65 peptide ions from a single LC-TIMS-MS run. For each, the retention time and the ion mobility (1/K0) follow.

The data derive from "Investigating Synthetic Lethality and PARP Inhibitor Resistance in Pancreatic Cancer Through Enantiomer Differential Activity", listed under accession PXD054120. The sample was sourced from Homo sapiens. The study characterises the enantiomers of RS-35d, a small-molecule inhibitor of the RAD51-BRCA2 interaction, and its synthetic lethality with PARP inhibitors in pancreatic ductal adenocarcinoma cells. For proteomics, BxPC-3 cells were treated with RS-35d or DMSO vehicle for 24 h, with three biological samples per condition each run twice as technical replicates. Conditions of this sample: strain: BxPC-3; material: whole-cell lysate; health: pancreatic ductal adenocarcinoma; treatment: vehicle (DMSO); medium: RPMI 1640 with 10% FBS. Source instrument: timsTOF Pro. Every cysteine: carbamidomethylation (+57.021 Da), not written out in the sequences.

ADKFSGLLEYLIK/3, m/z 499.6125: 48.7 min, 1/K0 0.736
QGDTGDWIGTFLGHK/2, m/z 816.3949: 42.4 min, 1/K0 1.047
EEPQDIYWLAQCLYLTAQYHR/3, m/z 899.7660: 55.3 min, 1/K0 1.039
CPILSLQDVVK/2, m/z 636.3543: 39.9 min, 1/K0 0.923
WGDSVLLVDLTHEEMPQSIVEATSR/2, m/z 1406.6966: 51.6 min, 1/K0 1.383
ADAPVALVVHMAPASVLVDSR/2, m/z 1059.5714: 46.2 min, 1/K0 1.251
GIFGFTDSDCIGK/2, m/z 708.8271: 39.6 min, 1/K0 0.958
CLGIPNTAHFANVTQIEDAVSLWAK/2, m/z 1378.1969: 52.5 min, 1/K0 1.354
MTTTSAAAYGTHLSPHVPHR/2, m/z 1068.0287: 21.0 min, 1/K0 1.265
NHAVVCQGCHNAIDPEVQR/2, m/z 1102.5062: 17.4 min, 1/K0 1.175
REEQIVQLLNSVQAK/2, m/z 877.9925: 36.9 min, 1/K0 1.111
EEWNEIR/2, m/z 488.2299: 17.9 min, 1/K0 0.815
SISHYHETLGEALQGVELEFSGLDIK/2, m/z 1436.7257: 50.6 min, 1/K0 1.339
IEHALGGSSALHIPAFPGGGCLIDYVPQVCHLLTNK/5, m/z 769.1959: 51.0 min, 1/K0 0.991
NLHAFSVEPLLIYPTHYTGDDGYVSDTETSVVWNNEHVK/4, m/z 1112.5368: 45.0 min, 1/K0 1.136
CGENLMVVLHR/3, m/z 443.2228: 30.2 min, 1/K0 0.734
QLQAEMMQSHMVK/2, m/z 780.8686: 23.6 min, 1/K0 1.048
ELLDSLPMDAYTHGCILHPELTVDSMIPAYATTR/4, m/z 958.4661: 52.2 min, 1/K0 1.125
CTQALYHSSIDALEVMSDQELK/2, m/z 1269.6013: 42.2 min, 1/K0 1.276
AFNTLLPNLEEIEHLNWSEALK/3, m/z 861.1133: 56.6 min, 1/K0 0.940
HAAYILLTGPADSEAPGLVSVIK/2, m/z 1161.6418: 44.8 min, 1/K0 1.267
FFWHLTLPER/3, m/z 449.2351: 41.6 min, 1/K0 0.729
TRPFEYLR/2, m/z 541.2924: 23.2 min, 1/K0 0.864
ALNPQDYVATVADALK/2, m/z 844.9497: 49.5 min, 1/K0 1.064
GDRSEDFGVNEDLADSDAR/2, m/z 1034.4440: 27.3 min, 1/K0 1.104
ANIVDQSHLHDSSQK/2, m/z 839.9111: 14.5 min, 1/K0 1.058
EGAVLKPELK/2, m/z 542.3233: 19.5 min, 1/K0 0.886
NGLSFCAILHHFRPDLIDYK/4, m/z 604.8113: 45.5 min, 1/K0 0.850
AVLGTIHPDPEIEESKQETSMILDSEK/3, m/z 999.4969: 36.7 min, 1/K0 1.065
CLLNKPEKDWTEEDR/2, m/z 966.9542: 22.6 min, 1/K0 1.097
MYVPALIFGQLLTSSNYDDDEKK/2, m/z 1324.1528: 56.1 min, 1/K0 1.401
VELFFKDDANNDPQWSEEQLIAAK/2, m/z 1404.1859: 42.8 min, 1/K0 1.329
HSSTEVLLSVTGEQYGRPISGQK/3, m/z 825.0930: 30.1 min, 1/K0 1.054
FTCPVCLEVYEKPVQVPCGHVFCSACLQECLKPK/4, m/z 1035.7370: 40.1 min, 1/K0 1.158
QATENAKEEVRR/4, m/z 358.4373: 10.3 min, 1/K0 0.701
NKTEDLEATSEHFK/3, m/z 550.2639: 18.0 min, 1/K0 0.828
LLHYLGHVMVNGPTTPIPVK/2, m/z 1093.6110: 34.6 min, 1/K0 1.232
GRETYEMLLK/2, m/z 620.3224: 26.2 min, 1/K0 0.898
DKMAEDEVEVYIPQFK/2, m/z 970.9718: 41.1 min, 1/K0 1.114
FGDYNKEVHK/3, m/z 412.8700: 12.7 min, 1/K0 0.697
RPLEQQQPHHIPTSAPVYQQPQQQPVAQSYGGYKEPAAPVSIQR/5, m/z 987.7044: 27.9 min, 1/K0 1.046
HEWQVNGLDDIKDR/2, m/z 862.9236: 26.2 min, 1/K0 1.057
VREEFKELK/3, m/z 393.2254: 14.4 min, 1/K0 0.723
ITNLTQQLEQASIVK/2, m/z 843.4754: 38.7 min, 1/K0 1.041
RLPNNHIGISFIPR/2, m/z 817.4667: 29.6 min, 1/K0 1.064
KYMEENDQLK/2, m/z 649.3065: 14.7 min, 1/K0 0.918
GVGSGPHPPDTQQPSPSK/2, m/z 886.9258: 14.9 min, 1/K0 1.025
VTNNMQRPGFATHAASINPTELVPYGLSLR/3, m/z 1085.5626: 42.7 min, 1/K0 1.039
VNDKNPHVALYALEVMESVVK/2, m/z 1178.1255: 49.0 min, 1/K0 1.271
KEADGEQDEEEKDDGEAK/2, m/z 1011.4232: 8.8 min, 1/K0 1.063
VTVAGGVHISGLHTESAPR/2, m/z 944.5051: 24.1 min, 1/K0 1.165
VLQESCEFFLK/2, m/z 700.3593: 36.7 min, 1/K0 0.967
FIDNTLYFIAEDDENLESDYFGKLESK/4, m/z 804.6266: 56.0 min, 1/K0 0.980
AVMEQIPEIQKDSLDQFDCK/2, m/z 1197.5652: 37.7 min, 1/K0 1.256
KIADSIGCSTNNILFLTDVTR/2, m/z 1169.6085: 43.7 min, 1/K0 1.256
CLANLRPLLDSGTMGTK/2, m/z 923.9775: 35.5 min, 1/K0 1.118
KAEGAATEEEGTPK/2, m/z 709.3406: 10.8 min, 1/K0 0.938
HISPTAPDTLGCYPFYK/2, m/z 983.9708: 34.2 min, 1/K0 1.140
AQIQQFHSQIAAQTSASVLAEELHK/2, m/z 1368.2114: 34.7 min, 1/K0 1.326
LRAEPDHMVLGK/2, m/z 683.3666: 19.0 min, 1/K0 0.948
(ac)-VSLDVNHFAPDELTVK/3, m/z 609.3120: 38.5 min, 1/K0 0.812
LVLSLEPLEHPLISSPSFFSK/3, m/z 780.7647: 52.2 min, 1/K0 0.932
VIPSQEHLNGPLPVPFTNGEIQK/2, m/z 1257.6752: 38.4 min, 1/K0 1.319
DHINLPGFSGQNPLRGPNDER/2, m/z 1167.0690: 33.6 min, 1/K0 1.189
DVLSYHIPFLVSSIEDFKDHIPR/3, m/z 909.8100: 52.9 min, 1/K0 1.004